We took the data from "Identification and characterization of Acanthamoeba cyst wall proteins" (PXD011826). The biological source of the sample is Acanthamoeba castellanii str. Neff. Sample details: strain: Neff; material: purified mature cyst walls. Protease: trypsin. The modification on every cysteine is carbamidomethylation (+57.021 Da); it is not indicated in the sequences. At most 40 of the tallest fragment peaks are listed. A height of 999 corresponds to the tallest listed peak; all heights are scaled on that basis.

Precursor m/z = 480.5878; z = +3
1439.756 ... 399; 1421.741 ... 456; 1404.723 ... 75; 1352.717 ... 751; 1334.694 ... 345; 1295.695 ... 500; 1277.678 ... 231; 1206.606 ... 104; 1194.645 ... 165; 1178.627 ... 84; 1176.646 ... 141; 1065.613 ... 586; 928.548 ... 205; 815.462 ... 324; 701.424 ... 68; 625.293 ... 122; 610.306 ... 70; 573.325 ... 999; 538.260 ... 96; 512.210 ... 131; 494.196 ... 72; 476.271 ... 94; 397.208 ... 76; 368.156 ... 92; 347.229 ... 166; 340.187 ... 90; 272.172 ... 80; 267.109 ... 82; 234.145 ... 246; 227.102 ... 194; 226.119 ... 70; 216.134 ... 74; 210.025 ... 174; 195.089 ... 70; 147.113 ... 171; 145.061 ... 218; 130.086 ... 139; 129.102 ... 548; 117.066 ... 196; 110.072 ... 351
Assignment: SGTEHINKPEISK (0.99)
From protein: Uncharacterized protein (ACA1_069950, L8HDY9)
Precursor neutral mass: 1438.742 Da
Order taken from the database: none
Ion assignments:
y1 147.11
y2 234.15
y3 347.23
y4 476.27
y5 573.33
y6 701.42
y7 815.46
y8 928.55
y9 1065.61
y10 1194.65
y11 1295.70
y12 1352.72
b2 145.06
b5 512.21
b6 625.29
b11 1206.61
y1-H2O 129.10
y1-NH3 130.09
y2-H2O 216.13
y10-H2O 1176.65
y11-H2O 1277.68
b5-H2O 494.20
b10-H2O^2 538.26
a2 117.07
precursor 1439.76
int. PE 227.10
int. EH 267.11
int. PEI 340.19
int. TEH 368.16
imm. H 110.07